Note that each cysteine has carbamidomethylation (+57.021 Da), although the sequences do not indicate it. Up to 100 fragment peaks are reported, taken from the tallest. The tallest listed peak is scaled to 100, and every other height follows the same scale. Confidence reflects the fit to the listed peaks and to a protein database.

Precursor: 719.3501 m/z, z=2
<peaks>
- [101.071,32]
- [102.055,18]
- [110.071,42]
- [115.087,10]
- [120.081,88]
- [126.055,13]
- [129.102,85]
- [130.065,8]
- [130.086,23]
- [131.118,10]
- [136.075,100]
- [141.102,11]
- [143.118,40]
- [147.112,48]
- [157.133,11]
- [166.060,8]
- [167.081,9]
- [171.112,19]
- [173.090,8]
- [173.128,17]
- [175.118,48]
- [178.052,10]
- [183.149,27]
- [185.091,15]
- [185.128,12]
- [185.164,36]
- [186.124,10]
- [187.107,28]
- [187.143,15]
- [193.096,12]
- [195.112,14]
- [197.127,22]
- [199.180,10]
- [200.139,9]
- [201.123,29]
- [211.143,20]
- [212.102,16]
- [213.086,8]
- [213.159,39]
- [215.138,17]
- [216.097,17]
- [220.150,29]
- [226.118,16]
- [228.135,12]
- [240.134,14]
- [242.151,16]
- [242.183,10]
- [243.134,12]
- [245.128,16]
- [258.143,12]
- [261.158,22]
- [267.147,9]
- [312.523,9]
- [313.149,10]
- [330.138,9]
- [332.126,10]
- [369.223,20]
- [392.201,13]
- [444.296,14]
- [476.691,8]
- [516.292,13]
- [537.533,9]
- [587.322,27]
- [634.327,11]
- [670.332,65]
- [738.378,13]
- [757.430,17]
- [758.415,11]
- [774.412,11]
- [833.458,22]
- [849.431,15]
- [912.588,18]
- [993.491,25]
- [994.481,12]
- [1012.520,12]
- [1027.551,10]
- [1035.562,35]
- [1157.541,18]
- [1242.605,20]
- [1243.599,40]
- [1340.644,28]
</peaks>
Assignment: PPSYCFVAFPPR
Posterior probability: 99%
Other contenders: none close
Mods: only the fixed ones
Theoretical neutral mass: 1436.6911 Da
Mass error: -3.8 ppm
Matched intensity: 25%
Backbone bonds with an ion: 8 of 11
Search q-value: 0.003
Protein's organism: Homo sapiens
Peptide ends: one end was not made by the enzyme
Stretches of unproven order: S3-Y4, F6-V7
Explained peaks: 120.081 = Imm-F | 136.075 = Imm-Y | 175.118 = y1 | 195.112 = b2 | 369.223 = y3 | 516.292 = y4 | 587.322 = y5 | 833.458 = y7 | 993.491 = y8 | 1243.599 = y10 | 1340.644 = y11

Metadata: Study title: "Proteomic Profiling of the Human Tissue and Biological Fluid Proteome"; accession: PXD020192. The sample material stems from Homo sapiens. Label-free LC-MS/MS profiling of the normal human proteome across histologically normal tissues and organs collected at autopsy, combined with biological fluid data from healthy individuals. Tissues were pooled by tissue type and processed in duplicate; the runs here cover two brain regions. Experimental condition: material: medulla oblongata; clinical group: normal. Enzyme: trypsin. Fragmentation by HCD; spectra measured on Q Exactive HF.